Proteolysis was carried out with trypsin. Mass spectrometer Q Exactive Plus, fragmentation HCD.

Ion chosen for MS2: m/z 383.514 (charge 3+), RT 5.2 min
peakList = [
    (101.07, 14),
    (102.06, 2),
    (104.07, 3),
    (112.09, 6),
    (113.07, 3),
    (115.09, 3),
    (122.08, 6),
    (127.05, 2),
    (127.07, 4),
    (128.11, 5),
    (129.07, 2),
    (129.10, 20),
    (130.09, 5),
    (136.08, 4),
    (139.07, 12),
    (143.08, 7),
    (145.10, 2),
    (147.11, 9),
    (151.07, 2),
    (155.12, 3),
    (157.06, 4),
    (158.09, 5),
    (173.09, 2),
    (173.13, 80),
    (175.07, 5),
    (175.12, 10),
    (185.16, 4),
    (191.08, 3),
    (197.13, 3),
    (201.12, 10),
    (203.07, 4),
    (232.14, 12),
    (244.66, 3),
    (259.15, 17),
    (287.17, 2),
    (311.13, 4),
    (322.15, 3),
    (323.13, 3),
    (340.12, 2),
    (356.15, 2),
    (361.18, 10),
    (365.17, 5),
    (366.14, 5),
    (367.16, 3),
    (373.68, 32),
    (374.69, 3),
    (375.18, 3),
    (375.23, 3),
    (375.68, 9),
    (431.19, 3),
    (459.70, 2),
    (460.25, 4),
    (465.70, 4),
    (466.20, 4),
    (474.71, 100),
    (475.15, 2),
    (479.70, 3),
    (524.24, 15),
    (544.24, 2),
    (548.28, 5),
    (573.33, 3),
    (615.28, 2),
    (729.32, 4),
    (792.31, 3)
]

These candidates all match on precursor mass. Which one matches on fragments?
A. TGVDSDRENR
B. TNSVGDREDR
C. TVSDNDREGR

C, that is, TVSDNDREGR. Matched b and y ions by option: 2 for A, 2 for B and 9 for C.

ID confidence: 99%
Ions assigned: imm E = 102.06 | imm R-NH3 = 112.09 | y1-NH3 = 158.09 | a2 = 173.13 | int SD-CO = 175.07 | y1 = 175.12 | b2 = 201.12 | int SD = 203.07 | y2 = 232.14 | y4(2+) = 259.15 | y3 = 361.18 | y6-NH3(2+) = 365.17 | y6(2+) = 373.68 | y7(2+) = 431.19 | y8-H2O(2+) = 465.70 | y8-NH3(2+) = 466.20 | y8(2+) = 474.71 | y9(2+) = 524.24 | y5-NH3 = 615.28 | y6-NH3 = 729.32